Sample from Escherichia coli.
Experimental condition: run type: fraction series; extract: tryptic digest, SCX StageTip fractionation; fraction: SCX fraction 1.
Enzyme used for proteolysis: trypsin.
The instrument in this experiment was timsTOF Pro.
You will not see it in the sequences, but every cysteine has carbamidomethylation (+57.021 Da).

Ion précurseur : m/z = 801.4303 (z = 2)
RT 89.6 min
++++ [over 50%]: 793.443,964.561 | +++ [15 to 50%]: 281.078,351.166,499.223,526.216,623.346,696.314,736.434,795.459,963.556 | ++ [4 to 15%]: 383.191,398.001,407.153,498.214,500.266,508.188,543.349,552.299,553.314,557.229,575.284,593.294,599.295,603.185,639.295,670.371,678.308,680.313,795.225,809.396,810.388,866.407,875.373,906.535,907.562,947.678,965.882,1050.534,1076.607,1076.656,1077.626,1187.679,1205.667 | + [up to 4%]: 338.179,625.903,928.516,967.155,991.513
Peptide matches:
1. [-17.0265]-QVADELGIGIATLYR, probability 0.99
PTMs: cyclisation to pyroglutamate on the N-terminus
Molecular formula: C72H116N18O23
Theoretical neutral mass: 1600.8461 Da
Mass error: -0.0 ppm
Matched intensity: 54%
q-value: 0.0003
Organism: Escherichia coli
Measured neutral mass: 1600.846 Da
Stretches of unproven order: Q1-D4, T12-L13, Y14-R15
Ions assigned: 338.179 y2; 498.214 a5; 526.216 b5; 552.299 y4; 623.346 y5; 639.295 b6; 678.308 b7-H2O; 696.314 b7; 736.434 y6; 793.443 y7; 809.396 b8; 866.407 b9; 906.535 y8; 963.556 y9; 1050.534 b11; 1076.656 y10; 1187.679 y11-H2O; 1205.667 y11